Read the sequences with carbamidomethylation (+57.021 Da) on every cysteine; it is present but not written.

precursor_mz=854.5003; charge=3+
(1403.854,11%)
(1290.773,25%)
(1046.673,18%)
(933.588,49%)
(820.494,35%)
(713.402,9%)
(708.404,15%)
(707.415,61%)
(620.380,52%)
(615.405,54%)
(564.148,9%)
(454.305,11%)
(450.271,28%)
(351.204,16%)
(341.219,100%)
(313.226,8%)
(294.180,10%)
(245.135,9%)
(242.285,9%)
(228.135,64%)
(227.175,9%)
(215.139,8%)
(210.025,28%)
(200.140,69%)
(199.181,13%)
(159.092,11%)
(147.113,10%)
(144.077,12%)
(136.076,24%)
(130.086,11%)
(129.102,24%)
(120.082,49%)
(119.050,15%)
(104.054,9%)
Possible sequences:
1. NLIISTAVTNMIMLIILSGIVGFK: secure
Mass error: +2.1 ppm | Matched intensity: 78% | Source protein: Parasitophorous vacuole membrane protein S16 (Pfs16, Q6ZMA7) | Species: Plasmodium falciparum | Measured neutral mass: 2560.479 Da | Stretches of unproven order: N1-L2, S5-M11, M13-L14, G19-I20
Peaks accounted for: imm(M) 104.054 | imm(F) 120.082 | y1-H2O 129.102 | y1-NH3 130.086 | y1 147.113 | LI-CO internal 199.181 | a2 200.140 | LI internal 227.175 | b2 228.135 | MI internal 245.135 | y2 294.180 | a3 313.226 | b3 341.219 | y3 351.204 | y4 450.271 | b4 454.305 | y6 620.380 | y7 707.415 | y8 820.494 | y9 933.588 | y10 1046.673 | y12 1290.773 | y13 1403.854

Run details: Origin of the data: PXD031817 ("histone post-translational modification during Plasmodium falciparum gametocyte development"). Species of origin: Plasmodium falciparum 3D7. Experimental condition: strain: 3D7; material: gametocytes; extract: acid-extracted histones, in-gel digest. The protease used was trypsin. Spectrometer: Q Exactive Plus.